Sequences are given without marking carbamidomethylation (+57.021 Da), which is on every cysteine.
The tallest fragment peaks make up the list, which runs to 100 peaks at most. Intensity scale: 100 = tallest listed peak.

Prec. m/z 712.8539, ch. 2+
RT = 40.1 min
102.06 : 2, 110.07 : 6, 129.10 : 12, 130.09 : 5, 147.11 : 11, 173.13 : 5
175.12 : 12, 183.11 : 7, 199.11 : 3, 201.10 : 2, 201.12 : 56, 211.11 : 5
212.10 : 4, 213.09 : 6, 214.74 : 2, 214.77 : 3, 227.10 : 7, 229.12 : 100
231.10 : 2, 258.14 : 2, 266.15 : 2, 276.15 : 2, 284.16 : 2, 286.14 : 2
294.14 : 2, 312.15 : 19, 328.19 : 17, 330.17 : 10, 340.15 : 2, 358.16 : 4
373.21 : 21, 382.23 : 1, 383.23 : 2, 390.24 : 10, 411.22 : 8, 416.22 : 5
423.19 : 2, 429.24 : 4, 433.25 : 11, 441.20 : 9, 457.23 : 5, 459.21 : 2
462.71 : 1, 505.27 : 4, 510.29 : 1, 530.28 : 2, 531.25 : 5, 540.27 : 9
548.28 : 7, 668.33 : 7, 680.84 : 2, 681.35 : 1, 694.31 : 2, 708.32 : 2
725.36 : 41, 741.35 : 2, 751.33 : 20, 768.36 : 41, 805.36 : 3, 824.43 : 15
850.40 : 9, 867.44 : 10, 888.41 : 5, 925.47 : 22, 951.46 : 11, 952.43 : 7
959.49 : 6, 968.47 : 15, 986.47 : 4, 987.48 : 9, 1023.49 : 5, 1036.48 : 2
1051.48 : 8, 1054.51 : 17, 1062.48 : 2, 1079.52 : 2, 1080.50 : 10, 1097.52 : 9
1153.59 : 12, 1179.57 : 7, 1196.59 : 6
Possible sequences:
1. VEVETVGYDSK(+43.01)R | strong, 90%
Modified residues: carbamylation on K11; Chemical formula: C60H97N17O23; Backbone bonds with an ion: 8 of 11; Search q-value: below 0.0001; From protein: Alpha-macroglobulin receptor-binding domain-containing protein (DPMN_187016, A0A9D4DN83); Observed mass: 1423.693 Da; Order not fixed by the main ion series: V1-E2, G7-Y8, S10-K11
Fragment ions: 102.06 = E immonium; 175.12 = y1; 201.12 = a2; 211.11 = b2-18; 213.09 = internal ET-18; 229.12 = b2; 231.10 = internal ET; 258.14 = internal TVG; 312.15 = internal VET-18; 328.19 = b3; 330.17 = internal VET; 340.15 = internal EVE-18; 358.16 = internal EVE; 416.22 = y3-17; 429.24 = a4; 433.25 = y3; 457.23 = b4; 459.21 = internal EVET; 531.25 = y4-17; 540.27 = b5-18; 548.28 = y4; 694.31 = y5-17; 751.33 = y6-17; 768.36 = y6; 850.40 = y7-17; 867.44 = y7; 951.46 = y8-17; 968.47 = y8; 1079.52 = y9-18; 1080.50 = y9-17; 1097.52 = y9; 1196.59 = y10

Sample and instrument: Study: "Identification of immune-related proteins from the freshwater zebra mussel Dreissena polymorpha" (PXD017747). Species sampled: Dreissena polymorpha. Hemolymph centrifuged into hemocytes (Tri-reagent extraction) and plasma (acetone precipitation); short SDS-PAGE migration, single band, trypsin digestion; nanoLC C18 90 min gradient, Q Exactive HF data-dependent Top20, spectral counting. The digest was prepared with trypsin. Data were collected on Q Exactive HF.